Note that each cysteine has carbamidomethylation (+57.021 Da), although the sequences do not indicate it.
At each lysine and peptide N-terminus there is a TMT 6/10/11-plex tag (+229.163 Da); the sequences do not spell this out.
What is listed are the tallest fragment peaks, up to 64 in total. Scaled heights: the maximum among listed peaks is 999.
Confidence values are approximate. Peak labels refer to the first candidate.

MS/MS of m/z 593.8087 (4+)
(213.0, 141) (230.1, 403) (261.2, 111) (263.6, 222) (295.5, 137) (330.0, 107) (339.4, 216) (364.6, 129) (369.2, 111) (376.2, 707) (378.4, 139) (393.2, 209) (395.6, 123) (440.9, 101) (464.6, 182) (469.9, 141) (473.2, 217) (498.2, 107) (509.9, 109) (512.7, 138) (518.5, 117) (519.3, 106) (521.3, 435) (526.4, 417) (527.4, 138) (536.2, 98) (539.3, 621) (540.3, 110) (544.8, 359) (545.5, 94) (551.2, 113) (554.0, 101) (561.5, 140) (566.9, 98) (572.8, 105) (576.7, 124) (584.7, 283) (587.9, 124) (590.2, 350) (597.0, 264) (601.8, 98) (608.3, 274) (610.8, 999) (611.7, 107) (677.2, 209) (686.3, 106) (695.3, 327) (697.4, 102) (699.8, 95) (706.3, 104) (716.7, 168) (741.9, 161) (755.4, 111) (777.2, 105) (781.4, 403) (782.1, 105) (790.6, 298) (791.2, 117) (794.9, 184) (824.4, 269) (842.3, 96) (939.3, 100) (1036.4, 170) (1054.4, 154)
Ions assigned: 376.2 y1, 539.3 y2, 686.3 y3, 576.7 y7++, 393.2 b1, 521.3 b2, 608.3 b3, 695.3 b4, 610.8 b7++, 842.3 y5-H3PO4, 706.3 y8-H3PO4++, 741.9 y9-H3PO4++, 794.9 b11-H3PO4++, 755.4 y4-H3PO4 or y8++, 540.3 y2 M+1
Match: YQSSPAKPDSS[+79.9663]FYK - 0.70; YQSSPAKPDS[+79.9663]SFYK - 0.30
Too few site-determining ions to place the modification firmly.
Protein: Band 3 anion transport protein (SLC4A1, P02730)
Position in protein: 347-360
Organism: Homo sapiens
Observed mass: 2371.206 Da

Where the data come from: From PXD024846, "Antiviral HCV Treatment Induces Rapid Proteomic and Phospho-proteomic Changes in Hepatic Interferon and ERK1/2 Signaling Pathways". Sample organism: Homo sapiens. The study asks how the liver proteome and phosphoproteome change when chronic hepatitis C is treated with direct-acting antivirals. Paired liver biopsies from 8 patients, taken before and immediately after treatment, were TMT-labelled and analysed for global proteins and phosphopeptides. Sample conditions: material: liver biopsy; clinical group: chronic hepatitis C virus infection; treatment: before and after direct-acting antiviral therapy mixed in TMT plex. The mass spectrometer used for acquisition was Orbitrap Fusion. Fragment tolerance: 0.5 m/z.